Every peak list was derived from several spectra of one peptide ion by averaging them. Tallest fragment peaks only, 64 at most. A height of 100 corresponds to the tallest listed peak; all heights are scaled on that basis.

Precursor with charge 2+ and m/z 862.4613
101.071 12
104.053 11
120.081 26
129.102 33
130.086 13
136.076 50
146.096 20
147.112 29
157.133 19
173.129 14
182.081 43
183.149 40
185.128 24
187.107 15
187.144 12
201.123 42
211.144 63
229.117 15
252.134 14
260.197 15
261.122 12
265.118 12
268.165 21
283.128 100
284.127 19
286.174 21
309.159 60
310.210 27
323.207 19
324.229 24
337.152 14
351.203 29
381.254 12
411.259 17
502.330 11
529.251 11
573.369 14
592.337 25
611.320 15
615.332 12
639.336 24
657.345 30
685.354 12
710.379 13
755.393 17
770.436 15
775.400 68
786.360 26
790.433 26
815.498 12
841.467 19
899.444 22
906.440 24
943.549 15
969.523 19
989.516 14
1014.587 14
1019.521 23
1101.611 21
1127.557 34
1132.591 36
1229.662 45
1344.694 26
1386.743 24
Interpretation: AITIEELAQYPLVTY
Match confidence: 99%
Alternative assignments: none close
Modified residues: none
Explained intensity: 36%
Organism: Escherichia coli
Fragment ions:
101.071 12 imm(Q)
104.053 11 unknown
120.081 26 unknown
129.102 33 unknown
130.086 13 unknown
136.076 50 imm(Y)
146.096 20 unknown
147.112 29 unknown
157.133 19 a2
173.129 14 unknown
182.081 43 y1
183.149 40 unknown
185.128 24 b2
187.107 15 unknown
187.144 12 unknown
201.123 42 unknown
211.144 63 unknown
229.117 15 unknown
252.134 14 unknown
260.197 15 unknown
261.122 12 unknown
265.118 12 y2-H2O
268.165 21 b3-H2O
283.128 100 y2
284.127 19 y2 M+1
286.174 21 b3
309.159 60 unknown
310.210 27 int PLV
323.207 19 unknown
324.229 24 unknown
337.152 14 unknown
351.203 29 unknown
381.254 12 b4-H2O
411.259 17 int PLVT
502.330 11 unknown
529.251 11 unknown
573.369 14 unknown
592.337 25 y5
611.320 15 unknown
615.332 12 unknown
639.336 24 b6-H2O
657.345 30 b6
685.354 12 unknown
710.379 13 unknown
755.393 17 y6
770.436 15 b7
775.400 68 unknown
786.360 26 unknown
790.433 26 unknown
815.498 12 unknown
841.467 19 b8
899.444 22 unknown
906.440 24 unknown
943.549 15 unknown
969.523 19 b9
989.516 14 unknown
1014.587 14 unknown
1019.521 23 unknown
1101.611 21 unknown
1127.557 34 unknown
1132.591 36 b10
1229.662 45 unknown
1344.694 26 unknown
1386.743 24 unknown

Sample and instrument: Derived from Escherichia coli. The peptide ions were fragmented by HCD.